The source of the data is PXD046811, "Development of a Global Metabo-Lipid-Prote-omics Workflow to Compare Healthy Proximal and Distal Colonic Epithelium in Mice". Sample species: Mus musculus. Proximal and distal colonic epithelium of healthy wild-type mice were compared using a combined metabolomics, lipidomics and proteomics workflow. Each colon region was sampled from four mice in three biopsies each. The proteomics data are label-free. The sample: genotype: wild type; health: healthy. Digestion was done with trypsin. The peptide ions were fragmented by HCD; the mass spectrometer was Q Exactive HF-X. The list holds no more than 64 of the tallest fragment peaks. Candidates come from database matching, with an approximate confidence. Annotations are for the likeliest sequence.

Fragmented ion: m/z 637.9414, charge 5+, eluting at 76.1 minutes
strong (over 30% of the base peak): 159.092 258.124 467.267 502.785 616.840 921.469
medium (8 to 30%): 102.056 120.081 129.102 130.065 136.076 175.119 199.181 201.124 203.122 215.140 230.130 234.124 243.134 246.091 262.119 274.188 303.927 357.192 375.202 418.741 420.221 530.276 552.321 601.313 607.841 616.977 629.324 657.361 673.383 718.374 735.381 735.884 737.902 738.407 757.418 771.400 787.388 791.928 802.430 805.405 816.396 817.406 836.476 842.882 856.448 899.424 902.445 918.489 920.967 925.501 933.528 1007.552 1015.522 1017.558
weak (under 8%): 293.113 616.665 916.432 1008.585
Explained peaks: 175.12 is y1, 274.19 is y2, 836.48 is y7, 418.74 is y7++, 933.53 is y8, 467.27 is y8++, 502.79 is y9++, 552.32 is y10++, 616.84 is y11++, 673.38 is y12++, 737.90 is y13++, 802.43 is y14++, 1007.55 is y18++, 757.42 is y21+++, 530.28 is b5, 601.31 is b6, 787.39 is b7, 916.43 is b8, 735.38 is b14++, 791.93 is b15++, 856.45 is b16++, 920.97 is b17++, 607.84 is y11-H2O++, 201.12 is int LS, 215.14 is int IE-CO, 230.13 is int AW-CO, 243.13 is int IE, 258.12 is int AW, 357.19 is int VAW, 102.06 is Imm-E, 159.09 is Imm-W, 735.88 is b14++ iso1, 738.41 is y13++ iso1, 921.47 is b17++ iso1
Assignment: C[+57.0215]KAAVAWEAGKPLSIEEIEVAPPKAHEVR (confidence 0.99)
Modified residues: carbamidomethylation on C1
Elemental formula: C142H229N39O42S
Explained intensity: 62%
Backbone bonds with an ion: 16 of 28
From protein: Alcohol dehydrogenase class-3 (Adh5, P28474)
Measured neutral mass: 3184.671 Da